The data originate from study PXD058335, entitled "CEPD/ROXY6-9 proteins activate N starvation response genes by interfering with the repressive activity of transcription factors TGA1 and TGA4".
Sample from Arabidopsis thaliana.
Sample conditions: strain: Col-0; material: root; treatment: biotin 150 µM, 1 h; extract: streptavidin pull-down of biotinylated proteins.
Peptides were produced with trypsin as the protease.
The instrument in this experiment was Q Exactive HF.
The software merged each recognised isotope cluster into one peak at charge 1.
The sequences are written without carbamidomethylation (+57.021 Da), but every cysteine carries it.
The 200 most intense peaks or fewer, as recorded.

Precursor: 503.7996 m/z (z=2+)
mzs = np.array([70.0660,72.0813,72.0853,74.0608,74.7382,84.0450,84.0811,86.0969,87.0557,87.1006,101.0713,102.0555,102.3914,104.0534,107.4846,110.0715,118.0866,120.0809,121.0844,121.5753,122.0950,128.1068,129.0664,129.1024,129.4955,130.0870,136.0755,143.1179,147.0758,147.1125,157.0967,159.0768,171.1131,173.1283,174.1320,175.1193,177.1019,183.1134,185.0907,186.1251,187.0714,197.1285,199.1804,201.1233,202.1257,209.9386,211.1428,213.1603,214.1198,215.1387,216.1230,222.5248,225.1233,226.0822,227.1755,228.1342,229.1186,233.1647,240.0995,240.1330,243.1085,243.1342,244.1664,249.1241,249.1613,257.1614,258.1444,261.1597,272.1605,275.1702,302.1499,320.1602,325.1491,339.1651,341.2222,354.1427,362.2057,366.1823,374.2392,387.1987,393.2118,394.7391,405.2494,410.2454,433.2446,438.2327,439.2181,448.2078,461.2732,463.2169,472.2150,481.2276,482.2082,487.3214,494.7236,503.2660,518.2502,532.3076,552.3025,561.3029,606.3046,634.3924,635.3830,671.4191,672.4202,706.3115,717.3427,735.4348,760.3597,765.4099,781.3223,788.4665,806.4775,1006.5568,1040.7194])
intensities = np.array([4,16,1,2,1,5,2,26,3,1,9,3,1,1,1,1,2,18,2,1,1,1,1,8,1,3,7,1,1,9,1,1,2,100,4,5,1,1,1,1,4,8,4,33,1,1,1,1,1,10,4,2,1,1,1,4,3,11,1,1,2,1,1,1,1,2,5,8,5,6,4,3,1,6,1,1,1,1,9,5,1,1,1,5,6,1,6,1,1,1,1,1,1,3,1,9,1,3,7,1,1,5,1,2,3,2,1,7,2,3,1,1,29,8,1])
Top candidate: TVATFIVQK
How sure: 99%
Modified residues: none
Theoretical neutral mass: 1005.5859 Da
Error: -1.2 ppm
Intensity explained: 68%
Cleavages seen: 7 of 8
Measured neutral mass: 1005.585 Da
Residues whose order the peaks leave open: T1-V2
Fragment matches: 147.1125 is y1, 275.1702 is y2, 374.2392 is y3, 487.3214 is y4, 244.1664 is y4²⁺, 634.3924 is y5, 735.4348 is y6, 806.4775 is y7, 201.1233 is b2, 272.1605 is b3, 129.1024 is y1-H2O, 130.0870 is y1-NH3, 257.1614 is y2-H2O, 258.1444 is y2-NH3, 788.4665 is y7-H2O, 394.7391 is y7-H2O²⁺, 183.1134 is b2-H2O, 74.0608 is a1, 173.1283 is a2, 143.1179 is VA-CO internal, 171.1131 is VA internal, 213.1603 is IV internal, 228.1342 is VQ internal, 233.1647 is FI-CO internal, 249.1241 is TF internal, 261.1597 is FI internal, 302.1499 is ATF-H2O internal, 320.1602 is ATF internal, 362.2057 is TFI internal, 433.2446 is ATFI internal, 461.2732 is TFIV internal, 72.0813 is imm(V), 84.0450 is imm(Q-NH3), 84.0811 is imm(K-NH3), 86.0969 is imm(L/I), 101.0713 is imm(Q), 120.0809 is imm(F), 87.1006 is imm(L/I)+i, 121.0844 is imm(F)+i, 174.1320 is a2+i, 202.1257 is b2+i